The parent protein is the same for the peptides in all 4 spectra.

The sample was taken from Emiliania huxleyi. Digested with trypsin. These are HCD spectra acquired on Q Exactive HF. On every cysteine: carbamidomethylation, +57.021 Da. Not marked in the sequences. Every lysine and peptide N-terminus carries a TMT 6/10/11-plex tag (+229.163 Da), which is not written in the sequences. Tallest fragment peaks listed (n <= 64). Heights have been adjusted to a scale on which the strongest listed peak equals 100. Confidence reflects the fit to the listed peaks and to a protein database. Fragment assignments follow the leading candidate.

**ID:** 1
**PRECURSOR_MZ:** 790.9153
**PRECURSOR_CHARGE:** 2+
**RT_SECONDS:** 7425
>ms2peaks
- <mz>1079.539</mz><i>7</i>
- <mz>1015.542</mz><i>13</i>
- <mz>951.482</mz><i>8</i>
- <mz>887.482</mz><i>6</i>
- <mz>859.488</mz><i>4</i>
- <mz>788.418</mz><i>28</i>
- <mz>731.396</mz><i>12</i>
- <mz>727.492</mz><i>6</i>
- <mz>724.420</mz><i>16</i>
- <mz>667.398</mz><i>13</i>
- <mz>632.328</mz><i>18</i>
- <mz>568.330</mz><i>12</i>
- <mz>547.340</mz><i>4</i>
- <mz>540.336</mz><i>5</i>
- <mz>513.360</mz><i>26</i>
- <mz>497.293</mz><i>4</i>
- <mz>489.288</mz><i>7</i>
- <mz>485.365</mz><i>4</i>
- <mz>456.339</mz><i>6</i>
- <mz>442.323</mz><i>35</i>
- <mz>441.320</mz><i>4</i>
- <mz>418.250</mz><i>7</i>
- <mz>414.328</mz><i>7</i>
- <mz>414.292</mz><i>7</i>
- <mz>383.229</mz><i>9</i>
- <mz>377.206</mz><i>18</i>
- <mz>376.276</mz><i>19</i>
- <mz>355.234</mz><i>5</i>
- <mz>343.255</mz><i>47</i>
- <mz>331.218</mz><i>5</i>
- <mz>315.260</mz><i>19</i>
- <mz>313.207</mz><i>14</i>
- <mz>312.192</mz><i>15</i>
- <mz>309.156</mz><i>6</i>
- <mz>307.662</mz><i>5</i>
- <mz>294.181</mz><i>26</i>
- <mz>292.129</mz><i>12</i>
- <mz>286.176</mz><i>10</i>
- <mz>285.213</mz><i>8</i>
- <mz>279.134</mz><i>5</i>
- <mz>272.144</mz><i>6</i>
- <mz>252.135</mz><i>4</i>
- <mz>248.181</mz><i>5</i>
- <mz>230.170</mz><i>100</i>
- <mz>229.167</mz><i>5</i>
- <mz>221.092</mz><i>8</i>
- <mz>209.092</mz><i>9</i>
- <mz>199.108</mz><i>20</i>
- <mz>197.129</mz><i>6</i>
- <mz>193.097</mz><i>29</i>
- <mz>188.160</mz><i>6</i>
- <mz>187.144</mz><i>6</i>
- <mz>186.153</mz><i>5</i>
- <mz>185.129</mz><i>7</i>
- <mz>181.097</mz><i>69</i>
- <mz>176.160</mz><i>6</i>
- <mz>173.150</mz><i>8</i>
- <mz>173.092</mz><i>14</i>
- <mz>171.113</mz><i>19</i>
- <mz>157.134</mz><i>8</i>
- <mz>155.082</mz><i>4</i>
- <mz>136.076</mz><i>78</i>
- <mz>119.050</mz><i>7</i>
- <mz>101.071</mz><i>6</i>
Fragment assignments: b1 (377.21), b4 (632.33), b5 (731.40), b6 (788.42), b7 (951.48), b8 (1079.54), y2-H2O (173.09), y3-H2O (286.18), b3-CH4SO (497.29), b4-CH4SO (568.33), b5-CH4SO (667.40), b6-CH4SO (724.42), b7-CH4SO (887.48), b8-CH4SO (1015.54), int. PTL-H2O (294.18), int. PTL (312.19), int. PTLA (383.23), immonium Q (101.07), immonium Y (136.08), cleaved tag (230.17)
First choice: M(+15.99)PSAVGYQPTLAT
Confidence: very strong, 99%
Not ruled out: -

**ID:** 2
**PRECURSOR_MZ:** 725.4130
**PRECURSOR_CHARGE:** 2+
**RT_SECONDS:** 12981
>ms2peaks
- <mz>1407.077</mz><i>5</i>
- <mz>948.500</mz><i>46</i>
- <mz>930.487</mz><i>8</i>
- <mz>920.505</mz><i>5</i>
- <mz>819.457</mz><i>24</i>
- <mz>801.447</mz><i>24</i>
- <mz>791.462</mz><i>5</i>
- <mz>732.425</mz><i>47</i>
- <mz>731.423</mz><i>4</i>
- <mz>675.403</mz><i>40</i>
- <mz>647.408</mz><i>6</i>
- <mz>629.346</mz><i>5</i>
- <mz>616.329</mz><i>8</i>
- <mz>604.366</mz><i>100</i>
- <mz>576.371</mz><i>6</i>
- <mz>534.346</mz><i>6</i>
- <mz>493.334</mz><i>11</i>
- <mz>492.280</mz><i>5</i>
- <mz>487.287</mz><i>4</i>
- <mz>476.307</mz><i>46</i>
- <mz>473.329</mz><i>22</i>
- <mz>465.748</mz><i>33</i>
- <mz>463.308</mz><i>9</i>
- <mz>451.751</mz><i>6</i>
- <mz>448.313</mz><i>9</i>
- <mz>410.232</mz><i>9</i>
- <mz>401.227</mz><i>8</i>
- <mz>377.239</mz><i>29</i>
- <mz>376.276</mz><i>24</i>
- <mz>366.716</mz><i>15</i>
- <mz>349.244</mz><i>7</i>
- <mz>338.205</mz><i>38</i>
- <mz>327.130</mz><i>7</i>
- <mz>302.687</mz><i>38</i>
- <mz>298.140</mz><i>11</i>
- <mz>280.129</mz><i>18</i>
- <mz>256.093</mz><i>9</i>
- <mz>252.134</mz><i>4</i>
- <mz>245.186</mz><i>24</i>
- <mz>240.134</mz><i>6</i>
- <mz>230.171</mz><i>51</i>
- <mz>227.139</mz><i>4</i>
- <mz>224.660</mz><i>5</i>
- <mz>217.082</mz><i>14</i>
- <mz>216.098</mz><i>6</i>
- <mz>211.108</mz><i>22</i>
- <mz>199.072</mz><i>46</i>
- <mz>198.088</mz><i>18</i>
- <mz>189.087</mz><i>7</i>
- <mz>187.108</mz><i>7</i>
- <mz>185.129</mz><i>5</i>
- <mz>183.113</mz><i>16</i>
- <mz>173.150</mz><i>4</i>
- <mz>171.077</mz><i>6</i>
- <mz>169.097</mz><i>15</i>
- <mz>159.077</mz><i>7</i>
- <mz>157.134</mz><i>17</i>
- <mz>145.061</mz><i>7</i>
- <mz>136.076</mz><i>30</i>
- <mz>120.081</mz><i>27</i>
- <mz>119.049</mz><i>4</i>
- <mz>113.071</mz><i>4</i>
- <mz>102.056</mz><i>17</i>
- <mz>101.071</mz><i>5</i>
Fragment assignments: y2 (245.19), b1 (377.24), b2 (476.31), b3 (604.37), b4 (675.40), b5 (732.43), b6 (819.46), b7 (948.50), b6-H2O (801.45), b7-H2O (930.49), a1 (349.24), a2 (448.31), a3 (576.37), a4 (647.41), a6 (791.46), a7 (920.51), int. GS (145.06), int. AL-CO (157.13), int. SA (159.08), int. VS-H2O (169.10), int. AL (185.13), int. VS (187.11), int. SE-CO (189.09), int. AGS-H2O (198.09), int. SE-H2O (199.07), int. AGS (216.10), int. SE (217.08), immonium Q (101.07), immonium E (102.06), immonium F (120.08), cleaved tag (230.17)
First choice: FVQAGSEVSALL
Confidence: very strong, 99%
Not ruled out: -

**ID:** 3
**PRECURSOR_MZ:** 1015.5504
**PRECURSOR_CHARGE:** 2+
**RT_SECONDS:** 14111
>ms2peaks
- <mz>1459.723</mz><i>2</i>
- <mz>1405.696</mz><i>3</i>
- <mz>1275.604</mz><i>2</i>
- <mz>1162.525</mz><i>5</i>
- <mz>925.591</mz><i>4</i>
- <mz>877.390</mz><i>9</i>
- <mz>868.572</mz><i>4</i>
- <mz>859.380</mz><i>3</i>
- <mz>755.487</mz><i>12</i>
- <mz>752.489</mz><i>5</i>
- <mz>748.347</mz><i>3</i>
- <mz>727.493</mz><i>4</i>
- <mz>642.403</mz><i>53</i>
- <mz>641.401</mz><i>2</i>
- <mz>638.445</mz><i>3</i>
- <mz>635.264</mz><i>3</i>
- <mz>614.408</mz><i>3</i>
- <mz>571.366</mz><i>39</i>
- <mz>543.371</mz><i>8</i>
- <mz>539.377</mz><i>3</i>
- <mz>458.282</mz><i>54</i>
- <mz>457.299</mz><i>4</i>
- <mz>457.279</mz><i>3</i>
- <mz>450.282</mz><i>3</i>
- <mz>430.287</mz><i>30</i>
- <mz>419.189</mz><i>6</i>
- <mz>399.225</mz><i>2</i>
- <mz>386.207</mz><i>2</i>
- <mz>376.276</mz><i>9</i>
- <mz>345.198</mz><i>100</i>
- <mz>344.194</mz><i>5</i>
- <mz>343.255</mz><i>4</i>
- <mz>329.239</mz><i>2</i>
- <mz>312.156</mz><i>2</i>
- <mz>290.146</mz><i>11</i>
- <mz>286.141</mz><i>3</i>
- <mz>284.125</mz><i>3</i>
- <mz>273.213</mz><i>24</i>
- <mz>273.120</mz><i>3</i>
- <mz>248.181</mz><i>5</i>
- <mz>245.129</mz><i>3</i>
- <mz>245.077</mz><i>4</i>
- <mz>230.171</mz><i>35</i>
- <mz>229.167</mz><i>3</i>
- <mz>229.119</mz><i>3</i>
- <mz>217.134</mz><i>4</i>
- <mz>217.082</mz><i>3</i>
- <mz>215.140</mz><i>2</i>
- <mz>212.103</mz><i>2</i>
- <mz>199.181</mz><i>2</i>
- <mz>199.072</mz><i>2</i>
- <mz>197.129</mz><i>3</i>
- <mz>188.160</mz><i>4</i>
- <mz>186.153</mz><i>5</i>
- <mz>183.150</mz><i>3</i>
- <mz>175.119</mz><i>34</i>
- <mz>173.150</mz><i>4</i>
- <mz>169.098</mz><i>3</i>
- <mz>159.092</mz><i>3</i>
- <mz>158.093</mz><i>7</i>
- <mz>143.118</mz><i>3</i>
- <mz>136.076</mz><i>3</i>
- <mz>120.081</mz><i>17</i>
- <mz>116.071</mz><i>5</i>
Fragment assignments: y1 (175.12), y2 (290.15), y3 (419.19), y5 (635.26), y6 (748.35), y7 (877.39), y10 (1162.53), y11 (1275.60), y13 (1459.72), b1 (345.20), b2 (458.28), b3 (571.37), b4 (642.40), b5 (755.49), b6 (868.57), b7 (925.59), y1-NH3 (158.09), y2-NH3 (273.12), y7-H2O (859.38), a2 (430.29), a3 (543.37), a4 (614.41), a5 (727.49), int. SE-H2O (199.07), int. SE (217.08), int. LD (229.12), int. DE (245.08), int. GLD (286.14), int. LGLD (399.23), cleaved tag (230.17)
First choice: DIIAILGLDELSEEDR
Confidence: very strong, 99%
Not ruled out: -

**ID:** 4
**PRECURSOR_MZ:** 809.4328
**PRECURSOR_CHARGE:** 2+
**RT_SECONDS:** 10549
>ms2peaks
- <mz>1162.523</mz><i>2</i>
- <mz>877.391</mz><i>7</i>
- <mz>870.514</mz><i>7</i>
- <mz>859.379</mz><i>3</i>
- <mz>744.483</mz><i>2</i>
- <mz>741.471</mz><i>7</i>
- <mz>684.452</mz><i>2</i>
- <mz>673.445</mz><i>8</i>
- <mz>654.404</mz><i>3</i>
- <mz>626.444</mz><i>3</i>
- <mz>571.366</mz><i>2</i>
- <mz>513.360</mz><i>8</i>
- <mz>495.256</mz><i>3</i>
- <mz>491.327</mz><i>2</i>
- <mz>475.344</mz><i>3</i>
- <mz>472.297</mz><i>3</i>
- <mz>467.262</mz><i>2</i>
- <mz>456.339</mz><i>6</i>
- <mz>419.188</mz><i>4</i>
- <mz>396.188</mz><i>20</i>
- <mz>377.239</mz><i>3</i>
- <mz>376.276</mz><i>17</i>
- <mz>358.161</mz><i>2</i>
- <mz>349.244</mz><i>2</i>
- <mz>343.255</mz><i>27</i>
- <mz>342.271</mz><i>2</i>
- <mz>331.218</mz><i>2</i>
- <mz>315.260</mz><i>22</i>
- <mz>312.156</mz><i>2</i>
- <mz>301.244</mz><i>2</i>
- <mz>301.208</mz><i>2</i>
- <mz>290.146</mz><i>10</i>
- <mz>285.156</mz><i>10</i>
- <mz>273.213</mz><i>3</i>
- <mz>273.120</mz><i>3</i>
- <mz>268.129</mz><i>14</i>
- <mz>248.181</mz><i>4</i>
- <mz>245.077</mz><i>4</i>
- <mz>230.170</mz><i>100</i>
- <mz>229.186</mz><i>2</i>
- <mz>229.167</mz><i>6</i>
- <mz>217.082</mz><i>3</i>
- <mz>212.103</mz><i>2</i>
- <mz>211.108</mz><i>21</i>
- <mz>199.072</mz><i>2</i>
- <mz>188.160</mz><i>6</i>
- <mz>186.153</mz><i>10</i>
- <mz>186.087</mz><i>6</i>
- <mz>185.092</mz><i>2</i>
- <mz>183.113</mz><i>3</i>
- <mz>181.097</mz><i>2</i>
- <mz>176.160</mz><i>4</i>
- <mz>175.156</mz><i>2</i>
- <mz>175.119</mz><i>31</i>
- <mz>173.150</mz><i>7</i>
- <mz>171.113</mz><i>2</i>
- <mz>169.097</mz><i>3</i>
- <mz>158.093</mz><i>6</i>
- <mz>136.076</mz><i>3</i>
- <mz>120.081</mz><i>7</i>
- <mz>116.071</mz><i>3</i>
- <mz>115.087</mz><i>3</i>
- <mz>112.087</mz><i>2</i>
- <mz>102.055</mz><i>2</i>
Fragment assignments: y1 (175.12), y2 (290.15), y3 (419.19), y7 (877.39), y10 (1162.52), b1 (343.26), b2 (456.34), b3 (513.36), b4 (626.44), b5 (741.47), b6 (870.51), y1-NH3 (158.09), y2-NH3 (273.12), y7-H2O (859.38), a1 (315.26), int. LDE (358.16), immonium E (102.06), immonium R-NH3 (112.09), cleaved tag (230.17)
First choice: ILGLDELSEEDR
Confidence: very strong, 99%
Not ruled out: -

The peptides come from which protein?
ATP synthase subunit beta, chloroplastic (atpB, Q4G3C8).

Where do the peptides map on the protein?
FVQAGSEVSALL (261-272), MPSAVGYQPTLAT (275-287), DIIAILGLDELSEEDR (386-401), ILGLDELSEEDR (390-401).

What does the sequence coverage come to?
Sequence coverage is 9% (41 of 476 residues).